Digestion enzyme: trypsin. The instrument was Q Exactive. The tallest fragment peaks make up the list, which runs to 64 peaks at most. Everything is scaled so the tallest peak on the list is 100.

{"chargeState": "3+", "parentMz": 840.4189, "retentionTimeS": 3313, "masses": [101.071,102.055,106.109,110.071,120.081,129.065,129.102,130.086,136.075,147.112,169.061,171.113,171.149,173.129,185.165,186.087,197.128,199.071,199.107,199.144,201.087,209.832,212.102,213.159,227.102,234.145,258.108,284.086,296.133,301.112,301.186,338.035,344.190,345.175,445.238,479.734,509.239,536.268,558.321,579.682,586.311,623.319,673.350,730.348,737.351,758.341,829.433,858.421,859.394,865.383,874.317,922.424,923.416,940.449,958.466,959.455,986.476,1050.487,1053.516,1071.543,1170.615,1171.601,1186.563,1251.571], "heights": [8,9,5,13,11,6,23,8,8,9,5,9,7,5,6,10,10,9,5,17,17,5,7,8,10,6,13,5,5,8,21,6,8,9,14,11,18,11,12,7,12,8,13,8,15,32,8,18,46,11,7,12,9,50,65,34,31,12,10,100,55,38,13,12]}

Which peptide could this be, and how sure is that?
LEQSHYTVIVVAEGAGQDLM[Oxidation]QSK [99%]

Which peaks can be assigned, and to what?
[(101.07, "Imm-Q"), (102.06, "Imm-E"), (110.07, "Imm-H"), (129.07, "int(GA)"), (129.10, "y1-H2O"), (130.09, "y1-NH3"), (136.08, "Imm-Y"), (147.11, "y1"), (171.11, "int(VA)"), (171.15, "int(VV-CO)"), (185.17, "int(VI-CO)"), (186.09, "int(GQ)"), (199.14, "int(VV)"), (201.09, "int(AE)"), (213.16, "int(VI)"), (234.15, "y2"), (258.11, "int(EQ)"), (301.11, "int(GQD)"), (344.19, "y3-H2O"), (345.18, "y3-NH3"), (445.24, "y4-CH4SO"), (479.73, "b8++"), (509.24, "y4"), (536.27, "b9++"), (558.32, "y5-CH4SO"), (673.35, "y6-CH4SO"), (730.35, "a6"), (737.35, "y6"), (758.34, "b6"), (859.39, "b7"), (922.42, "y8"), (940.45, "b8-H2O"), (958.47, "b8"), (1050.49, "y10"), (1071.54, "b9"), (1170.62, "b10"), (1186.56, "y12-CH4SO")]

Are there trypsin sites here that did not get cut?
Zero.

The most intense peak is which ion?
The peak at m/z 1071.543 is the ion b9, which here means the first 9 residues (LEQSHYTVI), charge 1+.